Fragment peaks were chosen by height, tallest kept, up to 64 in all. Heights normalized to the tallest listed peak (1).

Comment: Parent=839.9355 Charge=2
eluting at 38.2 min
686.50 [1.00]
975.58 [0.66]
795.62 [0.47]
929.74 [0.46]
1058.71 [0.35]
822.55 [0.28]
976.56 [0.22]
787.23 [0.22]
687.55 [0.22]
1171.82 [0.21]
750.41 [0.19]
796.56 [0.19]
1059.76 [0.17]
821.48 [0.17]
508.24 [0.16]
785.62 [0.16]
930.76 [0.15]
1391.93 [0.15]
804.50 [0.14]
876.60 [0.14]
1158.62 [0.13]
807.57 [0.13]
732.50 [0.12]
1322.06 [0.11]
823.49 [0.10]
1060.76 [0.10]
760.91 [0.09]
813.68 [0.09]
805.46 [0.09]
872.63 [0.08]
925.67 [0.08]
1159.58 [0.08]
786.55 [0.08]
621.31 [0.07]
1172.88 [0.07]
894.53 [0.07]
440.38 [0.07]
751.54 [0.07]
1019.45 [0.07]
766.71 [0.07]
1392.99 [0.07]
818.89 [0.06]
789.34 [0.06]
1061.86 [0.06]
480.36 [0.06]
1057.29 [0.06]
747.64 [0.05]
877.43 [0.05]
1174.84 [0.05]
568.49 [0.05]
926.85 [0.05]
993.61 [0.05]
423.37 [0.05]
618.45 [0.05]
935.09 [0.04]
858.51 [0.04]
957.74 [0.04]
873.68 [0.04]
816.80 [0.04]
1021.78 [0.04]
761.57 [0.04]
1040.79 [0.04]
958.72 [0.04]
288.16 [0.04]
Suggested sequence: [+57.0215]-TEGYLEGSVPLSTLR
Estimated confidence: likely, 80%
Neutral mass: 1677.856 Da
Fragment assignments: 288.16 b2; 480.36 a4; 508.24 b4; 621.31 b5; 686.50 y6; 687.55 y6 isotope; 732.50 b6-H2O; 750.41 b6; 751.54 b6 isotope; 760.91 y14++; 785.62 y7; 786.55 y7 isotope; 807.57 b7; 872.63 y8; 873.68 y8 isotope; 876.60 b8-H2O; 877.43 b8-H2O isotope; 894.53 b8; 929.74 y9; 930.76 y9 isotope; 975.58 b9-H2O; 976.56 b9-H2O isotope; 993.61 b9; 1040.79 y10-H2O; 1058.71 y10; 1059.76 y10 isotope; 1171.82 y11; 1172.88 y11 isotope; 1391.93 y13; 1392.99 y13 isotope

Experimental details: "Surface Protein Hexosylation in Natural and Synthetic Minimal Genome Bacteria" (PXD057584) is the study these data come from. The study covers Mycoplasmoides genitalium G37 and Mycoplasma mycoides subsp. capri str. GM12. The sample: strain: JCVI-Syn3A; material: membrane-enriched cell fraction; genotype: synthetic minimal genome; medium: SP4 medium with 3 mg/mL maltose; time: stationary phase; extract: trypsin/Lys-C digest, C18 cleanup. Protease used: trypsin. Measured on LTQ Orbitrap Velos Pro. Expect fragment mass errors of up to 0.5 m/z.